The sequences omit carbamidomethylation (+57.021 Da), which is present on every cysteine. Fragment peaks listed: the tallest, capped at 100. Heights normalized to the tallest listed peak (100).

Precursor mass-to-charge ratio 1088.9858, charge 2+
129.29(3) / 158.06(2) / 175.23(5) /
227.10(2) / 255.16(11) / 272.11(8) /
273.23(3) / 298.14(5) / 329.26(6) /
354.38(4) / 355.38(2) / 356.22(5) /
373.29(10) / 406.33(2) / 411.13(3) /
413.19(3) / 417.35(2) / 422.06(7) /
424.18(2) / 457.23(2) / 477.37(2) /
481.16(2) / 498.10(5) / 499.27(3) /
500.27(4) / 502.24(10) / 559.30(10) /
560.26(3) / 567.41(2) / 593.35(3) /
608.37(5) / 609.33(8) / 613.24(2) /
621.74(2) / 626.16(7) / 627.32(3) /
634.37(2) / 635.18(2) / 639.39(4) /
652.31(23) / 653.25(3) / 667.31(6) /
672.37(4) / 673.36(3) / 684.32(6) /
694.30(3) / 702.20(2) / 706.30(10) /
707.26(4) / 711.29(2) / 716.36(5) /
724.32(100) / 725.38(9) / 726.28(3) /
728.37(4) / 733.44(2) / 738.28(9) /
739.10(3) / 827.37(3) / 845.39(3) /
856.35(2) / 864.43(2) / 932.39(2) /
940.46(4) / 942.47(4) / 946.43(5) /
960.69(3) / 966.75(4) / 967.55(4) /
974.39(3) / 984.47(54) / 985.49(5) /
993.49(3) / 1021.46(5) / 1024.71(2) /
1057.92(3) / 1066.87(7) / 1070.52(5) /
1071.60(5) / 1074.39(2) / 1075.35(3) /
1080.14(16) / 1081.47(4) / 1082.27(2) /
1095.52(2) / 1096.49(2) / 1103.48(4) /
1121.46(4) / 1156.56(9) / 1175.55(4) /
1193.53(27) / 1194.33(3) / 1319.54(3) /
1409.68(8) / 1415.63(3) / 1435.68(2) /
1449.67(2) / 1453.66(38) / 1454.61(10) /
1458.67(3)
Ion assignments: no assignments
Assignment: not identified

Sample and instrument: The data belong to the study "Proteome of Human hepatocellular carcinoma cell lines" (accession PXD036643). Species: Homo sapiens. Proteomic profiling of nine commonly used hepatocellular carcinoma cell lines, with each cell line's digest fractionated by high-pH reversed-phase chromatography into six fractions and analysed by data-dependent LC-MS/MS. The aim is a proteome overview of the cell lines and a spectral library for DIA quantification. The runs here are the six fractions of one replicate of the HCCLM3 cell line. Sample conditions: run type: fraction series; strain: HCCLM3; material: cultured cells; health: hepatocellular carcinoma; medium: DMEM with 10% fetal bovine serum; extract: whole-cell lysate tryptic peptides, high-pH reversed-phase fractionated; fraction: 1. The proteins underwent trypsin digestion. Data were collected with HCD fragmentation on Q Exactive HF. MS2 resolution: low (0.5 m/z tolerance).